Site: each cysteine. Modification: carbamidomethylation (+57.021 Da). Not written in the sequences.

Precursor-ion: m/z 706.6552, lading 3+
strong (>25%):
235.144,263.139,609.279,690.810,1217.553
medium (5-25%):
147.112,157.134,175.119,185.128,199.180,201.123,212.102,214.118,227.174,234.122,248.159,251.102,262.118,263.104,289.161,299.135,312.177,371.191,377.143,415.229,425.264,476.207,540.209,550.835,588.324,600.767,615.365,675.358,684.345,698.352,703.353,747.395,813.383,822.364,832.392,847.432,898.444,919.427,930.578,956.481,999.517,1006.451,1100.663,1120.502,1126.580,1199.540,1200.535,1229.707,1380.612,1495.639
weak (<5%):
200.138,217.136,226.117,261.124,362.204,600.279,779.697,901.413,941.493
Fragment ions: 175.12 is y1 | 212.10 is int PN | 214.12 is int VN | 234.12 is int NF-CO | 235.14 is a2 | 261.12 is int YP | 262.12 is int NF | 263.10 is int FD | 263.14 is b2 | 299.14 is int PNS | 312.18 is y2 | 362.20 is b3 | 377.14 is int NFD | 425.26 is y3 | 540.21 is int NFDY | 588.32 is y4 | 600.28 is y10-H2O++ | 600.77 is y10-NH3++ | 609.28 is y10++ | 690.81 is y11++ | 703.35 is y5 | 832.39 is y6 | 901.41 is b7 | 919.43 is y7 | 1006.45 is y8 | 1120.50 is y9 | 1199.54 is b10 | 1200.54 is y10-NH3 | 1217.55 is y10 | 1380.61 is y11 | 1495.64 is y12
Best match: YVVNFDYPNSSEDYIHR
ID confidence: confident
Competing matches: none in contention
Mods: none | Chemical formula: C96H132N24O31 | Mass error: -2.5 ppm | Share of listed intensity explained: 70% | Backbone bonds with an ion: 14 of 16 | Protein match: RNA helicase (100121811, A0A7M7GAH5) | Taxon: Nasonia vitripennis

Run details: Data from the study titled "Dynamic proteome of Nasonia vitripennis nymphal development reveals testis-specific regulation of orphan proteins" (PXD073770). The sample was sourced from Nasonia vitripennis. Proteins were digested with trypsin. The instrument in this experiment was Q Exactive HF.